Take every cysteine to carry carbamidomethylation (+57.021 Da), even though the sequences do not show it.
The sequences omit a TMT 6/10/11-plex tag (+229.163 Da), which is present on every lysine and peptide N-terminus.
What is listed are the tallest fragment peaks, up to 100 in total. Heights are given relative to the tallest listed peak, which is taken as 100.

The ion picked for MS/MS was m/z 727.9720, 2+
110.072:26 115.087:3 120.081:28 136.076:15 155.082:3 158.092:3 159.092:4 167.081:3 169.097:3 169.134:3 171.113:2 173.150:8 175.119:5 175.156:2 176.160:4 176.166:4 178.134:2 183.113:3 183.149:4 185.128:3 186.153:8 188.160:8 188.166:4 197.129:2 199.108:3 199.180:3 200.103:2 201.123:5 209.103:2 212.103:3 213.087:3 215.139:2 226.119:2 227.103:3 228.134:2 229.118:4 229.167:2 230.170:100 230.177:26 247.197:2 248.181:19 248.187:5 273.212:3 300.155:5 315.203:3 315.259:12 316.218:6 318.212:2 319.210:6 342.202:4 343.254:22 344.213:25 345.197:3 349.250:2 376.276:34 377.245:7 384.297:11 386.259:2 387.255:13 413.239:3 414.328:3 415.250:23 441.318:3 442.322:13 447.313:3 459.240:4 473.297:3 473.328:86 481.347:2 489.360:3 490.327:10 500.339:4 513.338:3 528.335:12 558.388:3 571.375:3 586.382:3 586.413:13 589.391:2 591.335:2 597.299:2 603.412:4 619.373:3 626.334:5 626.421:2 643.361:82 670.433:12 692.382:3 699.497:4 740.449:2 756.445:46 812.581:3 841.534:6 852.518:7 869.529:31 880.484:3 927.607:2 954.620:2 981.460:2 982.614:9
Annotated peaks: AL internal (185.128), LD-CO internal (201.123), LD internal (229.118), intact tag (230.170), ALD internal (300.155), a1+ (316.218), LDL internal (342.202), b1+ (344.213), y1+ (376.276), a2+ (387.255), ALDL internal (413.239), b2+ (415.250), y2+ (473.328), a3+ (500.339), b3+ (528.335), y3+ (586.413), b4-NH3+ (626.334), b4+ (643.361), y4+ (699.497), b5+ (756.445), y5+ (812.581), a6+ (841.534), b6+ (869.529), y6+ (927.607), a7+ (954.620), b7+ (982.614)
Peptide: NALDLLLPK
Conf.: very strong
Modified residues: only the fixed ones
Chemical formula: C62[13C]8H121N13[15N]2O17
Theoretical neutral mass: 1453.9274 Da
Precursor mass error: +1.4 ppm
Matched intensity: 57%
Species: Homo sapiens
Order taken from the database: none

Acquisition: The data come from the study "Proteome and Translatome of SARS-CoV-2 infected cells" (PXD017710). This one is from Homo sapiens. Sample conditions: run type: fraction series; material: cells; fraction: 6. Proteins were cut into peptides with trypsin. Instrument: Q Exactive HF, HCD.